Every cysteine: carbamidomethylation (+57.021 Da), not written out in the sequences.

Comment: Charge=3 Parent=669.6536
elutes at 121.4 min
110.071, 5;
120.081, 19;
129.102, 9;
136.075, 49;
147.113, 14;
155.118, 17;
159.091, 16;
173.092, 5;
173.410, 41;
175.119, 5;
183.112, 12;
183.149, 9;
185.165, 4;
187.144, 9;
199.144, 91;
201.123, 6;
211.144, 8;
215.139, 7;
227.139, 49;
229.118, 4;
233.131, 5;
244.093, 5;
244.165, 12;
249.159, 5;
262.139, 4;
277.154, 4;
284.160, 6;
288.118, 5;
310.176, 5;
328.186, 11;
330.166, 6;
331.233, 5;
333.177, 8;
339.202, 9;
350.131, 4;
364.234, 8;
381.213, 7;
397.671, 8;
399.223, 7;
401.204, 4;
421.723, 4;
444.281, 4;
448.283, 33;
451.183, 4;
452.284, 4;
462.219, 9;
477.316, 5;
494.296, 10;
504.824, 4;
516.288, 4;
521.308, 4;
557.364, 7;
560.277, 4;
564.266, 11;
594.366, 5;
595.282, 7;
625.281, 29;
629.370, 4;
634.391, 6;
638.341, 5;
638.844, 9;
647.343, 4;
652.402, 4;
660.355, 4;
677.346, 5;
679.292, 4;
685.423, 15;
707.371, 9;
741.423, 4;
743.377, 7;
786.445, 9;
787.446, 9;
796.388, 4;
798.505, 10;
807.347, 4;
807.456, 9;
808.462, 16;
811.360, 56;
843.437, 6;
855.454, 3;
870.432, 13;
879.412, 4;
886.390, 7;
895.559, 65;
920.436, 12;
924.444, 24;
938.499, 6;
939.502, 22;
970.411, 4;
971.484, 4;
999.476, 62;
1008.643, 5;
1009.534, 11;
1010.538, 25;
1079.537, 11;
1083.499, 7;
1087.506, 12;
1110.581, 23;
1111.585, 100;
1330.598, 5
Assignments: 811.36 -> y6; 136.08 -> imm(Y); 625.28 -> y5; 924.44 -> y7; 159.09 -> imm(W); 147.11 -> y1; 920.44 -> b8; 1087.51 -> y8; 564.27 -> b5; 187.14 -> a2; 462.22 -> y4; 129.10 -> y1-H2O; 333.18 -> y3; 397.67 -> y6-NH3 2+; 1083.50 -> b9; 215.14 -> b2; 330.17 -> b3; 1330.60 -> y10; 677.35 -> b6; 288.12 -> int TDA; 451.18 -> int TDAY; 350.13 -> int DAY; 401.20 -> b4; 262.14 -> y2
Call: ITDAYLDQYLWYEADK
Conf.: 99%
Modified residues: none
Elemental formula: C94H131N19O30
Calculated mass: 2005.9309 Da
Error: +4.0 ppm
Share of listed intensity explained: 25%
Backbone bonds with an ion: 13 of 15
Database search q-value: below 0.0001
Residues the ladder does not order: I1-T2, D7-Q8

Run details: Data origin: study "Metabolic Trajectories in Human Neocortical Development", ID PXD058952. Derived from Homo sapiens. The proteins were cleaved with trypsin. The peptide ions were fragmented by HCD; the mass spectrometer was Orbitrap Fusion.